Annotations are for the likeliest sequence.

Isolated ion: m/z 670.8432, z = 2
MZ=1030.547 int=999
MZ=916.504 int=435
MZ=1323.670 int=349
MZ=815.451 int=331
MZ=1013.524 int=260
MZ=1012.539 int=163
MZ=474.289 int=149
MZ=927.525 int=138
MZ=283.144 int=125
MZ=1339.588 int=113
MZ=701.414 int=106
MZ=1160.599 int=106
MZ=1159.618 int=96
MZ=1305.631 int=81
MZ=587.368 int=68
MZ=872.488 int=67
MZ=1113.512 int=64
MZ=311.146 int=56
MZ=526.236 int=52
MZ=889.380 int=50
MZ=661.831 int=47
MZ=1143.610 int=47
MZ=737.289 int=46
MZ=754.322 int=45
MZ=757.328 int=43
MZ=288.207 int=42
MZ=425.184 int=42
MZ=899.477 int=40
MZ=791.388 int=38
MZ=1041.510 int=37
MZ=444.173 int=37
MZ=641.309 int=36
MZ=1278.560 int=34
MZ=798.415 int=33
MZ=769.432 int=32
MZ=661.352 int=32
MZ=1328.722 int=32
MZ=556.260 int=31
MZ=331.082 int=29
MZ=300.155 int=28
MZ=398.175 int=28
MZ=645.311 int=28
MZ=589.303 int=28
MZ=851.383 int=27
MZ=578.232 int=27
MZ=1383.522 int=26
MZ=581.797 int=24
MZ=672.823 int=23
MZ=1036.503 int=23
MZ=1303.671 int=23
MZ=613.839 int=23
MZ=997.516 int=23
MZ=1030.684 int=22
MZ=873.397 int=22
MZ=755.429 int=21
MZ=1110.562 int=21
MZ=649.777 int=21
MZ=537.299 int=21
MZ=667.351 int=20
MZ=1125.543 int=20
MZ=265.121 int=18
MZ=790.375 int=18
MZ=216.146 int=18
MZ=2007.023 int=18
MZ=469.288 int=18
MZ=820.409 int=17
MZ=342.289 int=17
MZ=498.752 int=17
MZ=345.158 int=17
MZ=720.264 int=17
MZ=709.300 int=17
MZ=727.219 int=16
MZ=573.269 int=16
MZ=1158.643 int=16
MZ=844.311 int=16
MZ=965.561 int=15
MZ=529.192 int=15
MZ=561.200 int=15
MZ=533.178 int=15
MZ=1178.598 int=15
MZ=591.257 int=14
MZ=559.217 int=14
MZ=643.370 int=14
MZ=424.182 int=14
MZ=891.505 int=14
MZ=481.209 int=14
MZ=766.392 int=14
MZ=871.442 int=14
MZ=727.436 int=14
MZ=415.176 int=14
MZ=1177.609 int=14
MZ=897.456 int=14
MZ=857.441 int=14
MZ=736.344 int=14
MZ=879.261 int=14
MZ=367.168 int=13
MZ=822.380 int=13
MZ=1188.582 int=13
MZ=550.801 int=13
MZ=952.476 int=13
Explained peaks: 288.21 (y2+) | 474.29 (y3+) | 587.37 (y4+) | 701.41 (y5+) | 815.45 (y6+) | 916.50 (y7+) | 1030.55 (y8+) | 1177.61 (y9+) | 589.30 (y9++) | 425.18 (b3+) | 526.24 (b4+) | 754.32 (b6+) | 798.42 (y6-NH3+) | 899.48 (y7-NH3+) | 1012.54 (y8-H2O+) | 1013.52 (y8-NH3+) | 1159.62 (y9-H2O+) | 1160.60 (y9-NH3+) | 737.29 (b6-NH3+) | 283.14 (a2+) | 661.83 (p-H2O++)
Candidate sequences: {"YFNTNNLWIR": "99%"}
Modifications: none
Chemical formula: C63H89N17O16
Calculated mass: 1339.6673 Da
Error: +3.4 ppm
Share of listed intensity explained: 57%
Bonds covered: 8 of 9
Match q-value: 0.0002
Observed mass: 1339.672 Da
Stretches of unproven order: I9-R10

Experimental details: In terms of species, the sample is from Phytophthora nicotianae. Sample details: material: zoospore flagella membrane fraction; time: zoospore stage; medium: V8 liquid medium, then 2% water agar for 7 days, zoospores released in water; extract: membrane-enriched (Mem-PER), SDS-PAGE gel band in-gel tryptic digest. Proteins were cut into peptides with trypsin. Acquired on timsTOF Pro.